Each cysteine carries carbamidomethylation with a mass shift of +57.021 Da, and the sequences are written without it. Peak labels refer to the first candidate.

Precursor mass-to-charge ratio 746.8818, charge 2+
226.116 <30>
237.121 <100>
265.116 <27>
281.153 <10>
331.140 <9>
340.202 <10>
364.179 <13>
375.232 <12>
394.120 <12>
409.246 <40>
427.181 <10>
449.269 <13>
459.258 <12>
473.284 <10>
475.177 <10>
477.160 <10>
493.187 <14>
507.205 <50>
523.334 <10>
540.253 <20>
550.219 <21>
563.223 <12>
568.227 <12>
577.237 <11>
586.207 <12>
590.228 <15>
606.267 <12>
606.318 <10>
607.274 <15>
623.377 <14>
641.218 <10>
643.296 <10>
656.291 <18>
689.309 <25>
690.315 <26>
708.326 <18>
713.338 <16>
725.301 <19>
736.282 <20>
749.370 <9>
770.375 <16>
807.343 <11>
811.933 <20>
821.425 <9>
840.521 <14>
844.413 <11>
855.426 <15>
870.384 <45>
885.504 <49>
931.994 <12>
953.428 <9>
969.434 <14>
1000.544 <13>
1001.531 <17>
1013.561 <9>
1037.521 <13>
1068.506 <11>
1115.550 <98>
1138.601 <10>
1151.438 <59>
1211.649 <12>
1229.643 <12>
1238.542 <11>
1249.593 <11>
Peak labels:
409.246 y3 +YVK
623.377 y5 +TL
885.504 y7 +YV
1000.544 y8 +D
1115.550 y9 +D
265.116 b2 +TY
870.384 b7
606.318 y10-NH3²⁺
953.428 b8-H2O
237.121 a2
394.120 internal DDY
493.187 internal DDYV
507.205 internal YIDD
Match: TYIDDYVTLYVK
Est. probability: 99%
Close rivals: none
Modifications: none; Theoretical neutral mass: 1491.7497 Da; Explained intensity: 39%; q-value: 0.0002; Observed mass: 1491.749 Da; Stretches of unproven order: T1-Y2, Y6-V7, T8-L9, Y10-K12

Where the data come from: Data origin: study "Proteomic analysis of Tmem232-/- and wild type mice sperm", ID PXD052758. This sample is of Mus musculus origin. Sample details: material: sperm from caudal epididymis; time: 8 weeks old; multiplexed genotypes: Tmem232 knockout and wild type. The digest was prepared with trypsin. The instrument was timsTOF Pro. Fragment peaks have been charge-reduced to 1+ wherever their charge could be determined.